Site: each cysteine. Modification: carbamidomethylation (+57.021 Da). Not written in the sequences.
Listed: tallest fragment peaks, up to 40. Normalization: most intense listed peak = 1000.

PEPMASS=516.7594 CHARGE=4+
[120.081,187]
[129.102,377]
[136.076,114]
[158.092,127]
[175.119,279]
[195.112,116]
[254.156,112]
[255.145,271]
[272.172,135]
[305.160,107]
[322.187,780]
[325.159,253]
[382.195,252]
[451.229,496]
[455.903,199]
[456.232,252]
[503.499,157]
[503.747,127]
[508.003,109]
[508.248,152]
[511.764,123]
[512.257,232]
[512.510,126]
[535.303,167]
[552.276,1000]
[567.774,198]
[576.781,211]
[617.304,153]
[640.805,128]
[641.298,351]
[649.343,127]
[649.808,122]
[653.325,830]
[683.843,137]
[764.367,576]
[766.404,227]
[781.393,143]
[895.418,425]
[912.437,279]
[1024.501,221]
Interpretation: QGRPLNDMKQ[Deamidated]ELTTEFR - confident, 98%
Elemental formula: C87H142N26O30S; Calculated monoisotopic mass: 2063.0106 Da; Share of listed intensity explained: 76%; Source protein: Interferon epsilon (IFNE, Q86WN2); Taxon: Homo sapiens; Order not fixed by the main ion series: Q1-D7, Q10-E11
Annotation:
Imm-F: 120.081
a2: 158.092
y1: 175.119
y2-NH3: 305.160
y2: 322.187
b3-NH3: 325.159
b7-H2O++: 382.195
y3: 451.229
y8-H2O++: 503.747
b9-H2O++: 511.764
prec-H2O++++: 512.257
prec-H2O++++ M+1: 512.510
b5-NH3: 535.303
y4: 552.276
b10-NH3++: 576.781
b11-H2O++: 640.805
b11-NH3++: 641.298
b6-NH3: 649.343
b11++: 649.808
y5: 653.325
b7-NH3: 764.367
y6: 766.404
b7: 781.393
b8-NH3: 895.418
b8: 912.437
y8: 1024.501

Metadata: This sample is of Homo sapiens origin. Proteolysis was carried out with trypsin. Precursor fragmentation: HCD.